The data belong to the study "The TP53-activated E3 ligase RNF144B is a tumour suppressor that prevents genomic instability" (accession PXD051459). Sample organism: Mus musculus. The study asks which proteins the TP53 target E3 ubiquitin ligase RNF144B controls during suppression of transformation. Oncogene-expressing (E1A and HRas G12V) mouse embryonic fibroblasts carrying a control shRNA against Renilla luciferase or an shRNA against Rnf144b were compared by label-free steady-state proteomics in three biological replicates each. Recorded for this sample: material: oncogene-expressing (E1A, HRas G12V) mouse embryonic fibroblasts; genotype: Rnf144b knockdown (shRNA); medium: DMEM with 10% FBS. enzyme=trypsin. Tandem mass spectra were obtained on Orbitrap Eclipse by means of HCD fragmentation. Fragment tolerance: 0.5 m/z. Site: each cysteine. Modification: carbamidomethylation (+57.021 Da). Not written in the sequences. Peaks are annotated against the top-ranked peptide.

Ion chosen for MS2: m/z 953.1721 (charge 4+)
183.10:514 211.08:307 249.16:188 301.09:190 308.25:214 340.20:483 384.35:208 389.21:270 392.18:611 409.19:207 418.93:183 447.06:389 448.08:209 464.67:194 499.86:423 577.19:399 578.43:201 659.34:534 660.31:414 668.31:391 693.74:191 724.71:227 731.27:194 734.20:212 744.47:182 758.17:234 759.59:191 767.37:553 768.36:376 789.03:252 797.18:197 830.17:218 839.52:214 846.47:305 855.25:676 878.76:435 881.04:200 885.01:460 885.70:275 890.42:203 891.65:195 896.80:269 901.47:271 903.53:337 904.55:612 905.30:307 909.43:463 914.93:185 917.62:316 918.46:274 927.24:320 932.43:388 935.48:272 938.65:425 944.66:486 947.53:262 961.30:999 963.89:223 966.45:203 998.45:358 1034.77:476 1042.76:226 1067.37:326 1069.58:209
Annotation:
659.34 y5
918.46 y7 +CV
904.55 y15²⁺
961.30 y16²⁺ +I
1034.77 y17²⁺ +F
885.01 y23³⁺
308.25 b2 +CF
409.19 b3 +T
668.31 b5 +CV
767.37 b6 +V
384.35 b6²⁺
927.24 b7 +C
998.45 b8 +A
901.47 y7-NH3
Top hit: CFTCVVCACPLEGTSFIVDQANQPHCVPDYHK [confident]
Formula: C163H245N45O51S5; Calculated monoisotopic mass: 3808.6565 Da; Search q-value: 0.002; Organism: Mus musculus; Peptide ends: one end was not made by the enzyme